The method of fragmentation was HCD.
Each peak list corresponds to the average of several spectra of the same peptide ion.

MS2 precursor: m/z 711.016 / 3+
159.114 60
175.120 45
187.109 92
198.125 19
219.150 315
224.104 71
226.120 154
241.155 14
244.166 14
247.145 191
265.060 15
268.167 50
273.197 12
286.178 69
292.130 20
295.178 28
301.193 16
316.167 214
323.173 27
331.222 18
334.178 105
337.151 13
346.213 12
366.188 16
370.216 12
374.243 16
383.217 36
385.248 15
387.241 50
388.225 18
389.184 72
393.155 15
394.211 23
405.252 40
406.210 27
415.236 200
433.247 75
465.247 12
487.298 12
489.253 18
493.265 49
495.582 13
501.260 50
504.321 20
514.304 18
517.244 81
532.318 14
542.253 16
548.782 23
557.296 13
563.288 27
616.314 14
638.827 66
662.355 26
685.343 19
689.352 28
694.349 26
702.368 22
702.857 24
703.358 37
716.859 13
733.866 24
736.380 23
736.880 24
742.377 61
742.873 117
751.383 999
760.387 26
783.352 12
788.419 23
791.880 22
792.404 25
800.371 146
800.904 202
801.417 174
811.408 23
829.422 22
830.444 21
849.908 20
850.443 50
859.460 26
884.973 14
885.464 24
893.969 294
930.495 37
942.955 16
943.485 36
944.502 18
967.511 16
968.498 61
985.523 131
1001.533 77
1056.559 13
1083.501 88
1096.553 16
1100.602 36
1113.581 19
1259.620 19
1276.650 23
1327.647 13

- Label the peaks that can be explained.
  175.120 is y1 +R, 331.222 is y2 +R, 1083.501 is y10, 542.253 is y10^2, 800.371 is y14^2, 849.908 is y15^2 +V, 942.955 is y17^2 +SV, 247.145 is b2 +FV, 334.178 is b3 +S, 433.247 is b4 +V, 532.318 is b5 +V, 616.314 is y6-NH3, 702.368 is y7-H2O, 703.358 is y7-NH3, 985.523 is y10-H3PO4, 493.265 is y10-H3PO4^2, 1113.581 is y11-H3PO4, 557.296 is y11-H3PO4^2, 1276.650 is y12-H3PO4, 638.827 is y12-H3PO4^2, 702.857 is y13-H3PO4^2, 751.383 is y14-H3PO4^2, 893.969 is y17-H3PO4^2, 316.167 is b3-H2O, 415.236 is b4-H2O, 514.304 is b5-H2O, 219.150 is a2, 405.252 is a4, 504.321 is a5, 159.114 is internal VS-CO, 187.109 is internal VS, 198.125 is internal PQ-CO, 226.120 is internal PQ, 265.060 is internal PS(ph), 268.167 is internal VSV-H2O, 286.178 is internal VSV, 292.130 is internal QY, 385.248 is internal VSVV, 389.184 is internal PQY, 517.244 is internal PQYQ

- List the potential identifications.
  {"FVSVVPQYQPS(ph)VSSAGSRR": "95%"}